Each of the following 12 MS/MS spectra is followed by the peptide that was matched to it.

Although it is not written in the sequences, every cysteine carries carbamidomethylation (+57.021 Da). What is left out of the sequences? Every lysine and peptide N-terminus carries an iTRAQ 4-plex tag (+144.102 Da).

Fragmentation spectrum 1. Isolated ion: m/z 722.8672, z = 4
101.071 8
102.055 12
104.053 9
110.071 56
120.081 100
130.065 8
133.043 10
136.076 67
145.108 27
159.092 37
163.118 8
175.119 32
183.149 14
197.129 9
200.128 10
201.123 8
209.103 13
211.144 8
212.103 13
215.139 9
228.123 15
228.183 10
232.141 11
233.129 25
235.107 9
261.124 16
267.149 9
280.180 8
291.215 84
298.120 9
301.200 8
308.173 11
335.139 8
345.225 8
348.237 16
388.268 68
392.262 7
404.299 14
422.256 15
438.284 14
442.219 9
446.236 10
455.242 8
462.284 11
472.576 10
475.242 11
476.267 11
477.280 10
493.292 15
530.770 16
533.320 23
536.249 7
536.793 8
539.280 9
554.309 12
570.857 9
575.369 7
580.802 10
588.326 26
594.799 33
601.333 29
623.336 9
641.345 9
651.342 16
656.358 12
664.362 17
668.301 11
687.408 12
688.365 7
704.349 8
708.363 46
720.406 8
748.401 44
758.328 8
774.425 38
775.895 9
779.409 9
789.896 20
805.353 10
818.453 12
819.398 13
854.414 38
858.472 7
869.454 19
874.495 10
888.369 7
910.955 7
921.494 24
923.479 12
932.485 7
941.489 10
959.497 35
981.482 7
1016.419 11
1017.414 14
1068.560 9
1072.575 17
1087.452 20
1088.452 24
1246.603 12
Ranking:
* FEDKDHQINYEIFFSVLNWR (confidence 99%)
Marked peaks: 101.071 = immonium Q, 102.055 = immonium E, 110.071 = immonium H, 120.081 = immonium F, 136.076 = immonium Y, 145.108 = whole tag, 159.092 = immonium W, 175.119 = y_1, 472.576 = b_9³⁺, 475.242 = y_3, 530.770 = b_6²⁺, 536.249 = b_3, 588.326 = y_4, 594.799 = b_7²⁺, 651.342 = b_8²⁺, 708.363 = b_9²⁺, 774.425 = y_6, 789.896 = b_10²⁺, 854.414 = b_11²⁺, 910.955 = b_12²⁺, 921.494 = y_7, 923.479 = b_5, 1068.560 = y_8

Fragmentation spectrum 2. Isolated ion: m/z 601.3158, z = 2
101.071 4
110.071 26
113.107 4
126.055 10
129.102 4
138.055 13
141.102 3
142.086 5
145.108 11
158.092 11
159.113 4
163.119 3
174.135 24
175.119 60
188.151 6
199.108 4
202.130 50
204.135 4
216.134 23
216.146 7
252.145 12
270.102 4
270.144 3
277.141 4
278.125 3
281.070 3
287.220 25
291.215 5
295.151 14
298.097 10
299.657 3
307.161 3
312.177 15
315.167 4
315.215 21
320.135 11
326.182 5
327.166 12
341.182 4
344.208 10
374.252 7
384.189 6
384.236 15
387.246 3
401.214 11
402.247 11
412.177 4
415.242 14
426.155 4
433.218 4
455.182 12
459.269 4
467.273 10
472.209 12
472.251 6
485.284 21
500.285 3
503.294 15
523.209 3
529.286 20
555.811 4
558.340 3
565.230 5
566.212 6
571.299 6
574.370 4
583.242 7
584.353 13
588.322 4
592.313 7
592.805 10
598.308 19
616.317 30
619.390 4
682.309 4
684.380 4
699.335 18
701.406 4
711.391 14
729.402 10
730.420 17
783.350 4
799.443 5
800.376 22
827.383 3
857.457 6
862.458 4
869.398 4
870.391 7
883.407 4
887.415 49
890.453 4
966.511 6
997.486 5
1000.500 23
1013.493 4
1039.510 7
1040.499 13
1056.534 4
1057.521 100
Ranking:
* GLSTVQCHR (confidence 99%)
Marked peaks: 101.071 = immonium Q, 110.071 = immonium H, 145.108 = whole tag, 158.092 = y_1-NH3, 174.135 = a_1, 175.119 = y_1, 202.130 = b_1, 270.102 = CH-CO internal, 287.220 = a_2, 295.151 = y_2-NH3, 298.097 = CH internal, 312.177 = y_2, 315.215 = b_2, 374.252 = a_3, 384.236 = b_3-H2O, 402.247 = b_3, 426.155 = QCH internal, 455.182 = y_3-NH3, 472.209 = y_3, 485.284 = b_4-H2O, 503.294 = b_4, 583.242 = y_4-NH3, 584.353 = b_5-H2O, 592.313 = prec-H2O²⁺, 592.805 = prec-NH3²⁺, 682.309 = y_5-NH3, 699.335 = y_5, 730.420 = b_6, 783.350 = y_6-NH3, 800.376 = y_6, 862.458 = a_7, 869.398 = y_7-H2O, 870.391 = y_7-NH3, 887.415 = y_7, 890.453 = b_7, 1000.500 = y_8

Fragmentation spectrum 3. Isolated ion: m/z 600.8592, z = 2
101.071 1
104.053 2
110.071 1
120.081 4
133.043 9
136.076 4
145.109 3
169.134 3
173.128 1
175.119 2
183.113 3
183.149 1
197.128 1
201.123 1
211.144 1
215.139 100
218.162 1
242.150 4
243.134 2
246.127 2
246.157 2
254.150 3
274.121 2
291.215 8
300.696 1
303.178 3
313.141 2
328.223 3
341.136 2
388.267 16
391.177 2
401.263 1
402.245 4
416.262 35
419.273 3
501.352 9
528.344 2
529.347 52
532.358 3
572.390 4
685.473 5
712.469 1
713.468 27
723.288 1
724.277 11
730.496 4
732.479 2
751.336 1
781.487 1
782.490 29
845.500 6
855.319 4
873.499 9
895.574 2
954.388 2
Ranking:
* TGLLALCLPV (confidence 99%)
Marked peaks: 133.043 = immonium C(cam), 145.109 = whole tag, 183.149 = LP-CO internal, 197.128 = y_2-H2O, 211.144 = LP internal, 215.139 = y_2, 218.162 = a_1, 246.127 = LC-CO internal, 246.157 = b_1, 274.121 = LC internal, 303.178 = b_2, 328.223 = y_3, 388.267 = a_3, 416.262 = b_3, 501.352 = a_4, 529.347 = b_4, 685.473 = a_6, 713.468 = b_6, 845.500 = a_7, 873.499 = b_7

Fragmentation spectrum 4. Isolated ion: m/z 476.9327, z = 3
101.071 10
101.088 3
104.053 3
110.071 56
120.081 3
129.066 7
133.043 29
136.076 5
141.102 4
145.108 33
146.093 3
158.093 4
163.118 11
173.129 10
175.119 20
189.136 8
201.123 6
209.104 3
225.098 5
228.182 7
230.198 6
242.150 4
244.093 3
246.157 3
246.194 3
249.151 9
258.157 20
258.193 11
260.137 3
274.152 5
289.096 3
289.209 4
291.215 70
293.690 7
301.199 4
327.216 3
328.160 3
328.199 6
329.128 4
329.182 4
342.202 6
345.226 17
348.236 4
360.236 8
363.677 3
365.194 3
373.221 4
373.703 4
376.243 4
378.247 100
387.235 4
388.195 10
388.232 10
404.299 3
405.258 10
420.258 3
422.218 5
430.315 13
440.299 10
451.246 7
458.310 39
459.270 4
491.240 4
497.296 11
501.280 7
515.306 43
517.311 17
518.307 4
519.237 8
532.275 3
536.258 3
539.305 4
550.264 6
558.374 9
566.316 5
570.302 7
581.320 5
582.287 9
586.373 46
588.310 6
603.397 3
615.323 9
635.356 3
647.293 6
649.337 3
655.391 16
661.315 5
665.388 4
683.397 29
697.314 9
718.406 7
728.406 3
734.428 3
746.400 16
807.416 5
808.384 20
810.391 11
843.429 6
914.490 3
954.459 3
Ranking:
* ISLQCPAHSK (confidence 99%)
Marked peaks: 101.071 = immonium Q, 110.071 = immonium H, 133.043 = immonium C(cam), 145.108 = whole tag, 173.129 = SL-CO internal, 201.123 = SL internal, 209.104 = AH internal, 225.098 = HS internal, 230.198 = a_1, 242.150 = LQ internal, 249.151 = y_3-H2O²⁺, 258.157 = y_3²⁺, 258.193 = b_1, 289.096 = QC internal, 291.215 = y_1, 327.216 = b_2-H2O, 329.128 = CPA internal, 329.182 = SLQ internal, 342.202 = y_5²⁺, 345.226 = b_2, 360.236 = y_2-H2O, 378.247 = y_2, 422.218 = y_6²⁺, 430.315 = a_3, 440.299 = b_3-H2O, 458.310 = b_3, 497.296 = y_3-H2O, 515.306 = y_3, 558.374 = a_4, 586.373 = b_4, 665.388 = y_5-H2O, 683.397 = y_5, 718.406 = a_5, 746.400 = b_5, 843.429 = y_6, 914.490 = b_7, 954.459 = y_7-NH3

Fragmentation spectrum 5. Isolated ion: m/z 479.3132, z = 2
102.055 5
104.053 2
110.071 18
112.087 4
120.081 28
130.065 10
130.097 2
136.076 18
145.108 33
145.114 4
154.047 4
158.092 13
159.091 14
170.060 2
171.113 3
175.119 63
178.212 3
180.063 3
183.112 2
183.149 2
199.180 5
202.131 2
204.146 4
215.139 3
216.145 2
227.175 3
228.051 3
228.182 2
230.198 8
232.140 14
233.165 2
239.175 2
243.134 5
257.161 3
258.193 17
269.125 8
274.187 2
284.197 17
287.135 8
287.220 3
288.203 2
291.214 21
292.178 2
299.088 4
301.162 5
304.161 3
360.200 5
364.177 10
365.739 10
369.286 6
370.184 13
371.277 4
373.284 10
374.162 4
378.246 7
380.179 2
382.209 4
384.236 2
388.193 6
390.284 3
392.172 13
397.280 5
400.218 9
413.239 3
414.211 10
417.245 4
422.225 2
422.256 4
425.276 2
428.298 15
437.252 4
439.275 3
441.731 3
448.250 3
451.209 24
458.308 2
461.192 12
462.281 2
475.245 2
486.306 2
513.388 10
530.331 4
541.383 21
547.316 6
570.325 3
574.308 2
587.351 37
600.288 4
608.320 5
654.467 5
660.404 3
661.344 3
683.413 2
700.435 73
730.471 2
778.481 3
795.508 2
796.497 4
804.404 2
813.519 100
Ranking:
* LLGLLER (confidence 95%)
Marked peaks: 102.055 = immonium E, 112.087 = immonium R-NH3, 145.108 = whole tag, 158.092 = y_1-NH3, 175.119 = y_1, 230.198 = a_1, 258.193 = b_1, 284.197 = LGL internal, 287.135 = y_2-NH3, 304.161 = y_2, 371.277 = b_2, 397.280 = LGLL internal, 400.218 = y_3-NH3, 413.239 = GLLE internal, 417.245 = y_3, 428.298 = b_3, 513.388 = a_4, 530.331 = y_4, 541.383 = b_4, 570.325 = y_5-NH3, 587.351 = y_5, 654.467 = b_5, 683.413 = y_6-NH3, 700.435 = y_6

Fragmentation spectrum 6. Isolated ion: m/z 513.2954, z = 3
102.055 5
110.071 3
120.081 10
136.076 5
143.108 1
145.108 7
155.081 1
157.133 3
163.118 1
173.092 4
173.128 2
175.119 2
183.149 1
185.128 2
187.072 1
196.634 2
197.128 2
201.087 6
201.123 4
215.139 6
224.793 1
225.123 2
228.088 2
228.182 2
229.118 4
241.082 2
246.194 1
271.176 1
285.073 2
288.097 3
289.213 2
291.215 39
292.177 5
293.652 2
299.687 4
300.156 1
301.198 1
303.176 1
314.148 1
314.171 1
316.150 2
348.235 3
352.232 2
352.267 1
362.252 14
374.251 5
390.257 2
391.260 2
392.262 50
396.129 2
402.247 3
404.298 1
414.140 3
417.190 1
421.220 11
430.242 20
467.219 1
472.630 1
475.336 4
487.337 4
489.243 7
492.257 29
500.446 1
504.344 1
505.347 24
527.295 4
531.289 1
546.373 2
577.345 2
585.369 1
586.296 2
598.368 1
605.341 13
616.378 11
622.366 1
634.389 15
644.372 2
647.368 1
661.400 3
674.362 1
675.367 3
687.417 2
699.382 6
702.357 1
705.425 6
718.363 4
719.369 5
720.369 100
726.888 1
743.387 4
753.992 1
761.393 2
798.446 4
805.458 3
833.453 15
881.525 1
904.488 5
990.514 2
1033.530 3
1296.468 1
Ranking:
* FEALDLAELTK (confidence 99%)
Marked peaks: 102.055 = immonium E, 120.081 = immonium F, 145.108 = whole tag, 157.133 = AL-CO internal, 173.092 = EA-CO internal, 185.128 = AL internal, 196.634 = y_2²⁺, 197.128 = LT-H2O internal, 201.087 = EA internal, 201.123 = LD-CO internal, 215.139 = LT internal, 229.118 = LD internal, 291.215 = y_1, 292.177 = b_1, 300.156 = ALD internal, 314.171 = EAL internal, 374.251 = y_2-H2O, 392.262 = y_2, 421.220 = b_2, 487.337 = y_3-H2O, 492.257 = b_3, 505.347 = y_3, 577.345 = a_4, 605.341 = b_4, 616.378 = y_4-H2O, 634.389 = y_4, 687.417 = y_5-H2O, 702.357 = b_5-H2O, 705.425 = y_5, 720.369 = b_5, 805.458 = a_6, 833.453 = b_6, 904.488 = b_7, 1033.530 = b_8

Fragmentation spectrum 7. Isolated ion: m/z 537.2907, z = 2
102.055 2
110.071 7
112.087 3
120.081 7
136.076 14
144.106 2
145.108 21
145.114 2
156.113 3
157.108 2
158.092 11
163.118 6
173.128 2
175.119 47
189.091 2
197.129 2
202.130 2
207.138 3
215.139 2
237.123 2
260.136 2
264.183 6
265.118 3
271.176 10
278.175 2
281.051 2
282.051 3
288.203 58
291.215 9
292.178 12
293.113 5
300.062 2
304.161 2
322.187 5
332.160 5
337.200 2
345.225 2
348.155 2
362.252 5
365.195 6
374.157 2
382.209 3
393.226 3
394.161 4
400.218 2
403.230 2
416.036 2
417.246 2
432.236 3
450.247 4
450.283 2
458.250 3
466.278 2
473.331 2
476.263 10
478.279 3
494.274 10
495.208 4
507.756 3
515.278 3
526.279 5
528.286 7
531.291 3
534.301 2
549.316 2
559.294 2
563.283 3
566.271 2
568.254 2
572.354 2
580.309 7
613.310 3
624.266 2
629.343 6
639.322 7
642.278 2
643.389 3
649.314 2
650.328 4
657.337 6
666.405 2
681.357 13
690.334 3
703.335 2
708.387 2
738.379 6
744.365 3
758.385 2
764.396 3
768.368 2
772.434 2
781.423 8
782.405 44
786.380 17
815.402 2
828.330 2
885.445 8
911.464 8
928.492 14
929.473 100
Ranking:
* FTTYEIR (confidence 99%)
Marked peaks: 102.055 = immonium E, 112.087 = immonium R-NH3, 120.081 = immonium F, 136.076 = immonium Y, 145.108 = whole tag, 157.108 = y_1-H2O, 158.092 = y_1-NH3, 175.119 = y_1, 237.123 = TY-CO internal, 264.183 = a_1, 265.118 = TY internal, 271.176 = y_2-NH3, 288.203 = y_2, 292.178 = b_1, 293.113 = YE internal, 393.226 = b_2, 394.161 = TYE internal, 400.218 = y_3-NH3, 417.246 = y_3, 466.278 = a_3, 476.263 = b_3-H2O, 494.274 = b_3, 495.208 = TTYE internal, 528.286 = prec-H2O²⁺, 563.283 = y_4-NH3, 580.309 = y_4, 629.343 = a_4, 639.322 = b_4-H2O, 657.337 = b_4, 681.357 = y_5, 758.385 = a_5, 764.396 = y_6-H2O, 768.368 = b_5-H2O, 782.405 = y_6, 786.380 = b_5

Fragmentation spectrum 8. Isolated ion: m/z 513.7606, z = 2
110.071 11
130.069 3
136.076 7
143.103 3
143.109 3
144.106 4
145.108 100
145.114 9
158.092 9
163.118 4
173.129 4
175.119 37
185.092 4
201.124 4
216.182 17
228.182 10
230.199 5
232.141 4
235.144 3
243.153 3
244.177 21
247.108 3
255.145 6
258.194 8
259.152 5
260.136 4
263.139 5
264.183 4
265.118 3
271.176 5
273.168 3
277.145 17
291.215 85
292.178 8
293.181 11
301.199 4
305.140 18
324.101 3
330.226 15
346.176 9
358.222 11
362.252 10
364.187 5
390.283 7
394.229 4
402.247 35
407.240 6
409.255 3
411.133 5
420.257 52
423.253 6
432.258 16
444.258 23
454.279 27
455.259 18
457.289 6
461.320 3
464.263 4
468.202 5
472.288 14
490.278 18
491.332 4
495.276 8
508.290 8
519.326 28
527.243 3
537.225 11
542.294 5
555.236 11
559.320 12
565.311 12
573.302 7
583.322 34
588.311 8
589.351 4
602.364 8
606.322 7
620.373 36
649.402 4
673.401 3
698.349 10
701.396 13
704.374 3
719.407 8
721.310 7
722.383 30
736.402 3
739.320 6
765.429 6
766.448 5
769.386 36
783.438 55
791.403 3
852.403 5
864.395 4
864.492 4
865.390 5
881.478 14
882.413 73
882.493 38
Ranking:
* CYSPSLR (confidence 98%)
Marked peaks: 136.076 = immonium Y, 145.108 = whole tag, 158.092 = y_1-NH3, 175.119 = y_1, 271.176 = y_2-NH3, 277.145 = a_1, 305.140 = b_1, 454.279 = y_4-H2O, 455.259 = y_4-NH3, 468.202 = b_2, 472.288 = y_4, 527.243 = a_3, 537.225 = b_3-H2O, 542.294 = y_5-NH3, 555.236 = b_3, 559.320 = y_5, 704.374 = y_6-H2O, 721.310 = b_5-H2O, 722.383 = y_6, 739.320 = b_5, 852.403 = b_6

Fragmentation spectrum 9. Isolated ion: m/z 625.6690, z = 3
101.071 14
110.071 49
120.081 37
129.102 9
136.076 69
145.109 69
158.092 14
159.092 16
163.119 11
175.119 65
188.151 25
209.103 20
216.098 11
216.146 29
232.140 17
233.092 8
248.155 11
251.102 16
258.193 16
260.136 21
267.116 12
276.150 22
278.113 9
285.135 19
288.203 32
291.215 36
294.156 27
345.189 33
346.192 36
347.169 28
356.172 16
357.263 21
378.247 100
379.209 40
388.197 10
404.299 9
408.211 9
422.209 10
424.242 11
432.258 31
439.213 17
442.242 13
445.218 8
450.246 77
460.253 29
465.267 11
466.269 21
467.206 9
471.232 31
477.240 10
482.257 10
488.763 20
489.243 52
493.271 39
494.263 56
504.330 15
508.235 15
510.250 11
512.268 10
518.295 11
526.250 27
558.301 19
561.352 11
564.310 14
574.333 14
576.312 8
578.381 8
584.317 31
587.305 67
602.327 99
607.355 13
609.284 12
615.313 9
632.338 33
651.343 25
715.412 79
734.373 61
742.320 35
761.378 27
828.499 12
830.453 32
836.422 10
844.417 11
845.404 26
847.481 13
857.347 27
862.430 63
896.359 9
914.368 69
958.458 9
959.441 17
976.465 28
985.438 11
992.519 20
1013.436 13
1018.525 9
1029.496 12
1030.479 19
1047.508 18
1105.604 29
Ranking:
* NETIILANTENTELR (confidence 99%)
Marked peaks: 145.109 = whole tag, 158.092 = y_1-NH3, 175.119 = y_1, 288.203 = y_2, 388.197 = b_2, 471.232 = b_3-H2O, 489.243 = b_3, 518.295 = y_4, 574.333 = a_4, 584.317 = b_4-H2O, 602.327 = b_4, 615.313 = y_5-NH3, 632.338 = y_5, 715.412 = b_5, 761.378 = y_6, 828.499 = b_6, 844.417 = y_7-H2O, 845.404 = y_7-NH3, 862.430 = y_7, 958.458 = y_8-H2O, 959.441 = y_8-NH3, 976.465 = y_8, 1029.496 = y_9-H2O, 1030.479 = y_9-NH3, 1047.508 = y_9

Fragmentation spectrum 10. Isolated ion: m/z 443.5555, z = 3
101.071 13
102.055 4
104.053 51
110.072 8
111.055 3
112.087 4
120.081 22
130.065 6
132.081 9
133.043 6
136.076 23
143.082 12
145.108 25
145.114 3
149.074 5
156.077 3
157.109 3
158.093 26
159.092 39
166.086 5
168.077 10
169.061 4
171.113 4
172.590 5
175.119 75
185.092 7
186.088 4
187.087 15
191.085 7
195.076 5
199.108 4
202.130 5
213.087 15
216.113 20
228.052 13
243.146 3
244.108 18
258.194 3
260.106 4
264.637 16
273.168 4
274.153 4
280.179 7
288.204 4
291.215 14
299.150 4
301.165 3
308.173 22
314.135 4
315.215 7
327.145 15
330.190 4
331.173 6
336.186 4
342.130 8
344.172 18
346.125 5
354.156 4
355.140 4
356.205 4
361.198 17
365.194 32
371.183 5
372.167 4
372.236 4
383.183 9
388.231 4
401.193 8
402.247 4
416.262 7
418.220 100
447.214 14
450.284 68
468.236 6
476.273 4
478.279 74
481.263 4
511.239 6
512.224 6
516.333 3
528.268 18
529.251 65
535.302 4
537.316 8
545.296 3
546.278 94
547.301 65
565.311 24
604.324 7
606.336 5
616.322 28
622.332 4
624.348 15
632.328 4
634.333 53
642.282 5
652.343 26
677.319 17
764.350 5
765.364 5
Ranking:
* YGLSSMQGWR (confidence 99%)
Marked peaks: 101.071 = immonium Q, 104.053 = immonium M, 112.087 = immonium R-NH3, 136.076 = immonium Y, 145.108 = whole tag, 157.109 = y_1-H2O, 158.093 = y_1-NH3, 159.092 = immonium W, 171.113 = GL internal, 172.590 = y_2-NH3²⁺, 175.119 = y_1, 186.088 = QG internal, 216.113 = GW-CO internal, 244.108 = GW internal, 260.106 = MQ internal, 280.179 = a_1, 308.173 = b_1, 344.172 = y_2-NH3, 361.198 = y_2, 365.194 = b_2, 372.167 = QGW internal, 401.193 = y_3-NH3, 418.220 = y_3, 450.284 = a_3, 478.279 = b_3, 528.268 = y_4-H2O, 529.251 = y_4-NH3, 537.316 = a_4, 546.278 = y_4, 547.301 = b_4-H2O, 565.311 = b_4, 624.348 = a_5, 634.333 = b_5-H2O, 652.343 = b_5, 677.319 = y_5, 764.350 = y_6

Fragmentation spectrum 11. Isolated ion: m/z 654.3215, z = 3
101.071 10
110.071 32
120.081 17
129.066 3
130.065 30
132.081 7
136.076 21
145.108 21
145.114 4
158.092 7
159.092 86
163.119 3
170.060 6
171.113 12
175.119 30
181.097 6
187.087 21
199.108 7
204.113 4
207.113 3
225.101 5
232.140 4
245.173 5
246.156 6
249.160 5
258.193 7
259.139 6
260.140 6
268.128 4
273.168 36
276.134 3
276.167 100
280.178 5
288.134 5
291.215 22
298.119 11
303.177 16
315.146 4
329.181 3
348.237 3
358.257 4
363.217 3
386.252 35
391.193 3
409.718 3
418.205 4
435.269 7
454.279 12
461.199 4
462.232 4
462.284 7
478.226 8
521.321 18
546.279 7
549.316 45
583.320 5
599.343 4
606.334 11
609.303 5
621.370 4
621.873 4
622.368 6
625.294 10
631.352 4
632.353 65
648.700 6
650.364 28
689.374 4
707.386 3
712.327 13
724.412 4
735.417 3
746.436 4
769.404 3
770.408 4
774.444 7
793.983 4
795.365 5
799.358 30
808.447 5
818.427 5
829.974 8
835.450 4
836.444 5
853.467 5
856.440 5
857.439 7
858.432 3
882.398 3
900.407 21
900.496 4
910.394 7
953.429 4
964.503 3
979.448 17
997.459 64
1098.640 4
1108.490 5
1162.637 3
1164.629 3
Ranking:
* QLYTWQPTSSFSDTR (confidence 99%)
Marked peaks: 101.071 = immonium Q, 120.081 = immonium F, 136.076 = immonium Y, 145.108 = whole tag, 158.092 = y_1-NH3, 159.092 = immonium W, 171.113 = PT-CO internal, 175.119 = y_1, 181.097 = PT-H2O internal, 199.108 = PT internal, 245.173 = a_1, 259.139 = y_2-NH3, 260.140 = TW-CO internal, 273.168 = b_1, 276.167 = y_2, 288.134 = TW internal, 315.146 = WQ internal, 358.257 = a_2, 386.252 = b_2, 391.193 = y_3, 461.199 = y_4-NH3, 478.226 = y_4, 521.321 = a_3, 549.316 = b_3, 622.368 = a_4, 625.294 = y_5, 632.353 = b_4-H2O, 650.364 = b_4, 712.327 = y_6, 799.358 = y_7, 808.447 = a_5, 818.427 = b_5-H2O, 836.444 = b_5, 882.398 = y_8-H2O, 900.407 = y_8, 964.503 = b_6, 979.448 = y_9-H2O, 997.459 = y_9, 1108.490 = y_10-NH3

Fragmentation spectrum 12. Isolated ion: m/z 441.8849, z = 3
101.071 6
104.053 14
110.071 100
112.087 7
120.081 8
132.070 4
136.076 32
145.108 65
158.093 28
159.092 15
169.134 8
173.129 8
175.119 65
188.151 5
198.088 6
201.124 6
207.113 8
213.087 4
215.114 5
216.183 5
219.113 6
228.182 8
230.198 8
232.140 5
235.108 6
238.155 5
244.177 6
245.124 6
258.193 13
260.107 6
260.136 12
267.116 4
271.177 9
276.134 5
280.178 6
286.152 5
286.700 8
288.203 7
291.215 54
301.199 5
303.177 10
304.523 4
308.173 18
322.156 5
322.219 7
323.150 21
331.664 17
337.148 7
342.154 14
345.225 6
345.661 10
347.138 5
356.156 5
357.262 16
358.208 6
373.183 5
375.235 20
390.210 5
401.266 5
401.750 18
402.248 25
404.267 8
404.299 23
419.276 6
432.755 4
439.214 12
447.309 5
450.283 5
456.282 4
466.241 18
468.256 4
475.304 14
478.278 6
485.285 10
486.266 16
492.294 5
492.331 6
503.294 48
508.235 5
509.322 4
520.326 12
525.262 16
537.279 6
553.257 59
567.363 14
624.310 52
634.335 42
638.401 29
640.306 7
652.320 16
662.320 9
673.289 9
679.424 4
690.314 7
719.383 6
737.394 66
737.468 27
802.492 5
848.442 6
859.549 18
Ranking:
* YMNHMQSLR (confidence 99%)
Marked peaks: 101.071 = immonium Q, 104.053 = immonium M, 110.071 = immonium H, 112.087 = immonium R-NH3, 136.076 = immonium Y, 145.108 = whole tag, 158.093 = y_1-NH3, 175.119 = y_1, 271.177 = y_2-NH3, 280.178 = a_1, 288.203 = y_2, 308.173 = b_1, 337.148 = b_4-NH3²⁺, 345.661 = b_4²⁺, 347.138 = MQS internal, 358.208 = y_3-NH3, 375.235 = y_3, 439.214 = b_2, 485.285 = y_4-H2O, 486.266 = y_4-NH3, 503.294 = y_4, 525.262 = a_3, 553.257 = b_3, 634.335 = y_5, 662.320 = prec²⁺, 673.289 = b_4-NH3, 690.314 = b_4

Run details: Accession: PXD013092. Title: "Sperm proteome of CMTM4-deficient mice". Taxon: Mus musculus. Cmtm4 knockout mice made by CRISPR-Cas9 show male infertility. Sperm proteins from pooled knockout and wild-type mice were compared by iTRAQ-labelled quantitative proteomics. Sample details: material: sperm; itraq mix: Cmtm4 knockout and wild type. The proteins had been digested by trypsin. The peptides were measured on Q Exactive.